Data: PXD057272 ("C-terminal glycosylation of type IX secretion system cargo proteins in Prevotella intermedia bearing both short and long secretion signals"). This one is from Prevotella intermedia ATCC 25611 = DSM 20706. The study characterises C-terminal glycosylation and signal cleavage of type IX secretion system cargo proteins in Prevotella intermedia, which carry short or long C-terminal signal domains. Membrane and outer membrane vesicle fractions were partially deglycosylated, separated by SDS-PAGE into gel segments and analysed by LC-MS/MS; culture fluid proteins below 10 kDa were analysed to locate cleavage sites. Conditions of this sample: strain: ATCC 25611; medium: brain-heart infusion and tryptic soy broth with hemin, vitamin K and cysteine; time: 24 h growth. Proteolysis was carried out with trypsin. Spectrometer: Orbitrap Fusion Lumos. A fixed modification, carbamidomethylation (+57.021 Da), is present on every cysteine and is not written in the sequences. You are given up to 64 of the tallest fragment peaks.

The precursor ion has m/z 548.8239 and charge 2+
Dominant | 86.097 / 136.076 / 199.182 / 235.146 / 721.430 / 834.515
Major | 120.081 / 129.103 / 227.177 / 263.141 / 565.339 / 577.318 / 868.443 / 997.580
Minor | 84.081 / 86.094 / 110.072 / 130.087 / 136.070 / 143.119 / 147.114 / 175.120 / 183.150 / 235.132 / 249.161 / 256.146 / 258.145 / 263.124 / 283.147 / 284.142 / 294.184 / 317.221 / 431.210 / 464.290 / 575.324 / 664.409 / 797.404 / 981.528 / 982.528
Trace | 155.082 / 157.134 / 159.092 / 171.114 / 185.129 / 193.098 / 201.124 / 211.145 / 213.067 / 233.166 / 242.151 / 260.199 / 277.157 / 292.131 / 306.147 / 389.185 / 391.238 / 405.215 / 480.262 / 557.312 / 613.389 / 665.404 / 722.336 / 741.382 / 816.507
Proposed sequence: VYLGVTFGLK (99%)
Theoretical neutral mass: 1095.6328 Da
Intensity explained: 67%
Backbone bonds with an ion: 9 of 9
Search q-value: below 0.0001
Order not fixed by the main ion series: none
Assigned peaks: [(235.146, "a2"), (86.097, "immonium L/I"), (136.076, "immonium Y"), (834.515, "y8"), (721.430, "y7"), (263.141, "b2"), (129.103, "y1-H2O"), (997.580, "y9"), (120.081, "immonium F"), (565.339, "y5"), (147.114, "y1"), (317.221, "y3"), (464.290, "y4"), (84.081, "immonium K-NH3"), (664.409, "y6"), (249.161, "internal YL-CO"), (130.087, "y1-NH3"), (143.119, "internal LG-CO"), (258.145, "internal GVT"), (306.147, "internal TFG"), (405.215, "internal GVTF"), (201.124, "internal VT"), (260.199, "y2"), (171.114, "internal LG"), (277.157, "internal YL"), (816.507, "y8-H2O")]